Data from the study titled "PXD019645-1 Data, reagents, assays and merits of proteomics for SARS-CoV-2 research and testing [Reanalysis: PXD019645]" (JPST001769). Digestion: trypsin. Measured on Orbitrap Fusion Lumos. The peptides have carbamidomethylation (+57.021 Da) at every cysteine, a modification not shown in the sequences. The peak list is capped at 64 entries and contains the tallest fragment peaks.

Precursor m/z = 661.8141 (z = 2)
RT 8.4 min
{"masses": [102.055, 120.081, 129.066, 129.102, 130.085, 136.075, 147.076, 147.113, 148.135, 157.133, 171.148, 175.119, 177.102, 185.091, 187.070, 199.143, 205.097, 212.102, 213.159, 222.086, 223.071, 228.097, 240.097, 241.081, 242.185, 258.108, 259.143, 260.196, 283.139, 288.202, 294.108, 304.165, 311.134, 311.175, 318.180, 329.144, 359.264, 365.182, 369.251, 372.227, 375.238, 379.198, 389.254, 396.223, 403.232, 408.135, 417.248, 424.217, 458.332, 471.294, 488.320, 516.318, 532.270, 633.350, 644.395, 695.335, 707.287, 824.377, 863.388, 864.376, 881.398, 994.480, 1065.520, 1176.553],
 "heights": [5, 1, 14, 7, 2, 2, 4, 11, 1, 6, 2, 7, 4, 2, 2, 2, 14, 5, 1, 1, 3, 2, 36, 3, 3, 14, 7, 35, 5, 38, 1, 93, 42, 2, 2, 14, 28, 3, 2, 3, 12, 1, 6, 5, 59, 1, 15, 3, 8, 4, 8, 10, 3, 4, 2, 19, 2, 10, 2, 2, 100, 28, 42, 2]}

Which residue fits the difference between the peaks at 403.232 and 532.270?
The gap is 129.038, which matches glutamate (E), residue mass 129.043.

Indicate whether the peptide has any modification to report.
Modifications to report: none.

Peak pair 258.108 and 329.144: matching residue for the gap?
Delta = 71.036; match: alanine (A) (residue mass 71.037).

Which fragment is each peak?
y1 +R at 175.119, y2 +L at 288.202, y3 +D at 403.232, y4 +E at 532.270, y5 +Y at 695.335, y6 +E at 824.377, y7 +G at 881.398, y8 +I at 994.480, y9 +A at 1065.520, b2 +EQ at 258.108, b3 +A at 329.144, y7-H2O at 863.388, y7-NH3 at 864.376, y10-NH3 at 1176.553, b2-H2O at 240.097, b2-NH3 at 241.081, b3-H2O at 311.134, b4-H2O at 424.217, a1 at 102.055, int GE at 187.070, imm(Y) at 136.075

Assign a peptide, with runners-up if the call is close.
#1 EQAIGEYEDLR - 99%

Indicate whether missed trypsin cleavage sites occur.
No, none.

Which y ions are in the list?
y1, y2, y3, y4, y5, y6, y7, y8 and y9.